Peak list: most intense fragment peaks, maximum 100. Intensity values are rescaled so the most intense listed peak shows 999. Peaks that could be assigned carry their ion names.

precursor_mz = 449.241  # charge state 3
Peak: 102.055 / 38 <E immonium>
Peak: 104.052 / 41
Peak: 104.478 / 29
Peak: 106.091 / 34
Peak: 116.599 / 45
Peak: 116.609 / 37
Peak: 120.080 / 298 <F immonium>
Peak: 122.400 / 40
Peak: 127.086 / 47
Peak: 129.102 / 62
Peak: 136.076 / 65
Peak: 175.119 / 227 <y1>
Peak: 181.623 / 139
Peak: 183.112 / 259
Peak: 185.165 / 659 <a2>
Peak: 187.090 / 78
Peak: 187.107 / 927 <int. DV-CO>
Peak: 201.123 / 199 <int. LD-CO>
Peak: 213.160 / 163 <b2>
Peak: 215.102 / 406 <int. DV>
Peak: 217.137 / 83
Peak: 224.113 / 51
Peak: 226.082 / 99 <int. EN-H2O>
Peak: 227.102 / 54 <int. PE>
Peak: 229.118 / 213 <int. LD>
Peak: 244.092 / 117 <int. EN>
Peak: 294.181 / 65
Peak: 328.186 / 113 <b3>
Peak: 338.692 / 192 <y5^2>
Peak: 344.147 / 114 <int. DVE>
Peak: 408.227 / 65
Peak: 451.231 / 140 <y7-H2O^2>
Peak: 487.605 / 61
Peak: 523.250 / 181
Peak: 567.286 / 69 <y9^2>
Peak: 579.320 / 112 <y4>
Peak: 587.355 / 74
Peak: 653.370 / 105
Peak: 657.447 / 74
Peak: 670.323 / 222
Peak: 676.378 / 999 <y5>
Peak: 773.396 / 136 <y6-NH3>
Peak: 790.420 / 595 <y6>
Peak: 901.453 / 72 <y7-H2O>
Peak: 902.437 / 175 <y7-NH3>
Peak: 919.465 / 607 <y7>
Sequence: VLDVENPEFKR [99%]
Elemental formula: C60H96N16O19
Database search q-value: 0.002
From protein: Magnesium-protoporphyrin IX monomethyl ester [oxidative] cyclase, chloroplastic (CRD1, Q9M591)
Location: 334-344
Neutral mass: 1344.701 Da
Specificity: one end was not made by the enzyme

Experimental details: The sample was obtained from Arabidopsis thaliana. Enzyme used for proteolysis: trypsin. Data were collected with HCD fragmentation on Orbitrap Fusion.